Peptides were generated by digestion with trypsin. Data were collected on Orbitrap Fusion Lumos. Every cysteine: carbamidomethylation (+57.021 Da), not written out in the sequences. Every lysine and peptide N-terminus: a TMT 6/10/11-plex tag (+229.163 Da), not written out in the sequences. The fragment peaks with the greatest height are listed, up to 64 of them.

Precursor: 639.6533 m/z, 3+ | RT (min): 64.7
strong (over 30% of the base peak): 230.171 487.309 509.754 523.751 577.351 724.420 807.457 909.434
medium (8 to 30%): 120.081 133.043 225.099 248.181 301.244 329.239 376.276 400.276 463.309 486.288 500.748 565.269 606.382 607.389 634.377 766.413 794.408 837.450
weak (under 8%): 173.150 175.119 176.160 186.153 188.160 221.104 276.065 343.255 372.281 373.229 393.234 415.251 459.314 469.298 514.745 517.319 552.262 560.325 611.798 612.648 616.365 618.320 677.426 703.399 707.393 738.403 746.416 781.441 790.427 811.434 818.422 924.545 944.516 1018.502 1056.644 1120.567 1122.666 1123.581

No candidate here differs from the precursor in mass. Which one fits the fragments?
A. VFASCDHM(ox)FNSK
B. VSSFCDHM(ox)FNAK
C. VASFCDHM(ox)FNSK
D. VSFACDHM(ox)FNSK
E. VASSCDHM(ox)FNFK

The peptide is VASFCDHM(ox)FNSK (C).

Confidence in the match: very strong, 99%
Assignments:
376.276 → y1
463.309 → y2
577.351 → y3
724.420 → y4
329.239 → b1
400.276 → b2
487.309 → b3
634.377 → b4
794.408 → b5
909.434 → b6
523.751 → b7++
560.325 → y3-NH3
707.393 → y4-NH3
807.457 → y5-CH4SO
944.516 → y6-CH4SO
469.298 → b3-H2O
616.365 → b4-H2O
514.745 → b7-H2O++
301.244 → a1
372.281 → a2
459.314 → a3
606.382 → a4
766.413 → a5
618.320 → p-CH4SO+++
276.065 → int CD
120.081 → Imm-F
133.043 → Imm-C(cam)
230.171 → intact tag